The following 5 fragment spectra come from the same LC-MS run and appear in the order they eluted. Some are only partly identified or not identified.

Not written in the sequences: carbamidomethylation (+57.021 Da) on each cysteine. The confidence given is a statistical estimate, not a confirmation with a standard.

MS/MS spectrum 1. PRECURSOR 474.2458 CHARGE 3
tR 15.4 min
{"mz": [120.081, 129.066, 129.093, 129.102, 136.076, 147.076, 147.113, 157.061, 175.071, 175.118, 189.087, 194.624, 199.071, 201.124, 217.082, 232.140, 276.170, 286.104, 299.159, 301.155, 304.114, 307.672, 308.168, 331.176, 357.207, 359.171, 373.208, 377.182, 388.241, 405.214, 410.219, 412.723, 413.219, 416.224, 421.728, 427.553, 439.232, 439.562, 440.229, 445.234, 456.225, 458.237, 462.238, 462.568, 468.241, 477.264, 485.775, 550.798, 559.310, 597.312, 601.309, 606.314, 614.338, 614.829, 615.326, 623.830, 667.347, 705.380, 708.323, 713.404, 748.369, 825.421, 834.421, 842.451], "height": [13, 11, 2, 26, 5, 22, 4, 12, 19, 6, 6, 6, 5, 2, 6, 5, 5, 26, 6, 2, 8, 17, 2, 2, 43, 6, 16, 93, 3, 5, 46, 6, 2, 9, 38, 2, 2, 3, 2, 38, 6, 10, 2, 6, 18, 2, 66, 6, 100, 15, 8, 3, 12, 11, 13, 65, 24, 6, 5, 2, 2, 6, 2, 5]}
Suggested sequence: SSEFKEVPERGR (confidence 0.99)
PTMs: none
Explained intensity: 72%
Assignments: y9++ at 559.310; y8++ at 485.775; y10++ at 623.830; y6++ at 357.207; y11+++ at 445.234; y7++ at 421.728; b3-H2O at 286.104; y11++ at 667.347; a2 at 147.076; b2 at 175.071; precursor-H2O+++ at 468.241; y5++ at 307.672; y9+++ at 373.208; y5-NH3 at 597.312; F immonium at 120.081; y10-H2O++ isotope at 615.326; y5 at 614.338; b2-H2O at 157.061; y10-H2O++ at 614.829; y10+++ at 416.224; b3 at 304.114; y9-NH3++ at 550.798; y7-H2O++ at 412.723; internal SE at 217.082; y7-NH3 at 825.421; internal SE-CO at 189.087; y5-NH3++ at 299.159; y3++ at 194.624; y1 at 175.118; internal SE-H2O at 199.071; y7 at 842.451; internal FK at 276.170; b6 at 708.323; internal EFK at 405.214; y2 at 232.140; y3 at 388.241; y7-NH3++ at 413.219; y6 at 713.404; y8-NH3++ at 477.264

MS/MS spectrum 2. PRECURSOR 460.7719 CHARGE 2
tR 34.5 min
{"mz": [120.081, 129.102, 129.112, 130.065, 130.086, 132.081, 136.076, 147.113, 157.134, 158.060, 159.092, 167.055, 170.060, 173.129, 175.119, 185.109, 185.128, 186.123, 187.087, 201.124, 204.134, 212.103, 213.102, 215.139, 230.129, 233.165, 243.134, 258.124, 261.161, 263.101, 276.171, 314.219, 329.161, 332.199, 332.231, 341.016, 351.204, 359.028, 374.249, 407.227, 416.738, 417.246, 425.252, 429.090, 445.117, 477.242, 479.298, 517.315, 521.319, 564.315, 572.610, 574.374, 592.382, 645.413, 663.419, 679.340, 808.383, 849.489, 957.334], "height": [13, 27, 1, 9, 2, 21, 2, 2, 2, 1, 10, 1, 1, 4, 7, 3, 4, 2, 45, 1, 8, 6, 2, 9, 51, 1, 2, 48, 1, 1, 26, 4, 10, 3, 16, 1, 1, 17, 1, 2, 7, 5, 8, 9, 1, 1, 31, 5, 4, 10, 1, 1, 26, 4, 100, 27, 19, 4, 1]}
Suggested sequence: AWAIFKGK (confidence 0.80); AWALFKGK (confidence 0.15)
Leucine and isoleucine cannot be told apart here.
Assignments under the best match: y6 at 663.419; a2 at 230.129; b2 at 258.124; y4 at 479.298; y1-H2O at 129.102; y5 at 592.382; internal FK at 276.171; y3 at 332.231; F immonium at 120.081; W immonium at 159.092; b3 at 329.161; y2 at 204.134; y7++ at 425.252; y7-NH3++ at 416.738; y3-H2O at 314.219; internal AI at 185.128; internal AIF at 332.199; internal AI-CO at 157.134; y2-H2O at 186.123; y1 at 147.113; y1-NH3 at 130.086; internal IF at 261.161; internal IF-CO at 233.165

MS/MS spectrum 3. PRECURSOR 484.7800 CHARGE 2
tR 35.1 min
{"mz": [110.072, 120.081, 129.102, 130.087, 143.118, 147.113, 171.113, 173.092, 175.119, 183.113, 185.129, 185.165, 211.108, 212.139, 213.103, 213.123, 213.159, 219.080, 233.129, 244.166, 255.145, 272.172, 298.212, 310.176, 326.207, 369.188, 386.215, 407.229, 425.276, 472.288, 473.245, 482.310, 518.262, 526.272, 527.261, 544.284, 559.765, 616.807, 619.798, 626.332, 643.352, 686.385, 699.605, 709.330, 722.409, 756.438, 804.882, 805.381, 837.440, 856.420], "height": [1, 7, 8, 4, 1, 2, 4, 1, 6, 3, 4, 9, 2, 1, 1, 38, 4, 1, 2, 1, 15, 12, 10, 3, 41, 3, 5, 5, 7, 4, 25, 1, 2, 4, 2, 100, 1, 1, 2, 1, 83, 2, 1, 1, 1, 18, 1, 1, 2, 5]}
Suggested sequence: [Acetyl]-GILVASNPR (confidence 0.99)
PTMs: acetylation on the N-terminus
Explained intensity: 85%
Assignments: y5 at 544.284; y6 at 643.352; b3 at 326.207; b2 at 213.123; y4 at 473.245; y7 at 756.438; y2-NH3 at 255.145; y2 at 272.172; a3 at 298.212; internal LV-CO at 185.165; b4 at 425.276; y1 at 175.119; y3 at 386.215; internal LV at 213.159; a2 at 185.129; internal VA at 171.113; y5-H2O at 526.272; y3-NH3 at 369.188; y5-NH3 at 527.261; y6-NH3 at 626.332; internal VA-CO at 143.118

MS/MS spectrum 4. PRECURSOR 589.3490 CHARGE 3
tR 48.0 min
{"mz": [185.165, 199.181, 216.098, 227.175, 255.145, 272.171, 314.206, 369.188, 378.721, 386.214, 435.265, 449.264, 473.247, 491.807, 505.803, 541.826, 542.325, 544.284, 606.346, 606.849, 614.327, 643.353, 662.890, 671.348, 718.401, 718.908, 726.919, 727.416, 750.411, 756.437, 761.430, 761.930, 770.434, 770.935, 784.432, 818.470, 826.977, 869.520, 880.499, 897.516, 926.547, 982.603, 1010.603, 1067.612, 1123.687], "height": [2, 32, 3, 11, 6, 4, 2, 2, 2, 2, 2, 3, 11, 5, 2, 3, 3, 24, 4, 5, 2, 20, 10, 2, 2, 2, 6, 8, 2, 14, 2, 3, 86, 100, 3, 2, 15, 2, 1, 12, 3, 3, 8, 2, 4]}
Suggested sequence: LLSQLERGILVASNPR (confidence 0.99)
PTMs: none
Explained intensity: 96%
Assignments: y14++ isotope at 770.935; y14++ at 770.434; a2 at 199.181; y5 at 544.284; y6 at 643.353; y15++ at 826.977; y7 at 756.437; b8 at 897.516; y4 at 473.247; b2 at 227.175; y12++ at 662.890; y13++ isotope at 727.416; b9 at 1010.603; y13++ at 726.919; y2-NH3 at 255.145; y11++ isotope at 606.849; y2 at 272.171; y11++ at 606.346; b10 at 1123.687; y9 at 926.547; y10++ isotope at 542.325; y10++ at 541.826; y14-H2O++ isotope at 761.930; internal SQ at 216.098; a9 at 982.603; b8++ at 449.264; y8 at 869.520; y15-NH3++ at 818.470; y3 at 386.214; y8++ at 435.265; y14-H2O++ at 761.430; y7++ at 378.721; b9++ at 505.803; y3-NH3 at 369.188; y13-NH3++ isotope at 718.908; y13-NH3++ at 718.401; b3 at 314.206

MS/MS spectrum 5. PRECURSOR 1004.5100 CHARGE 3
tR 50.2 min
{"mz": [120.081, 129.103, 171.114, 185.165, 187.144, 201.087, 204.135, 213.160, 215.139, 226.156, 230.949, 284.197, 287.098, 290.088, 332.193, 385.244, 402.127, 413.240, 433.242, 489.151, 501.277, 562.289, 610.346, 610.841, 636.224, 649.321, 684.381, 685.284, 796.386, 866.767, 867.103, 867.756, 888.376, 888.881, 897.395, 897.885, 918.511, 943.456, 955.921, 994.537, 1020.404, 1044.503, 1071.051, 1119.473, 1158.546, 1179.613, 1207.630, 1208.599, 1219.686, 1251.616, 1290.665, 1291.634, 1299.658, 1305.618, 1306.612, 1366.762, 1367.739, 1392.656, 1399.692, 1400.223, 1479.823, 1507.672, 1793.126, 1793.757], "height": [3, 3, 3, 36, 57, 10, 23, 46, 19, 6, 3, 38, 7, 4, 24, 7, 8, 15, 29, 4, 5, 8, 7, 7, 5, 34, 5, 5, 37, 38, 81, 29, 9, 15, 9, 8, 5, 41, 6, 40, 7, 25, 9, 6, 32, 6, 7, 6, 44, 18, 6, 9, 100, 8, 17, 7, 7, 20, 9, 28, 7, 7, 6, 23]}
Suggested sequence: LVAEPSGSESSMEQVLFPKPGPLEPTQR at M+1 (confidence 0.90)
PTMs: none
Explained intensity: 36%
Assignments: y24++ at 1299.658; b2 at 213.160; y11 at 1219.686; y9 at 994.537; b3 at 284.197; a2 at 185.165; b11 at 1044.503; b4 at 413.240; y26++ at 1399.692; y19++ at 1071.051; y12 at 1366.762; y11++ at 610.346; y13 at 1479.823; a4 at 385.244; y24-H2O++ at 1290.665; y16++ at 918.511; y4 at 501.277; F immonium at 120.081

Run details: Taxonomy: Homo sapiens. Proteins were proteolysed with trypsin. Peptide fragmentation: HCD.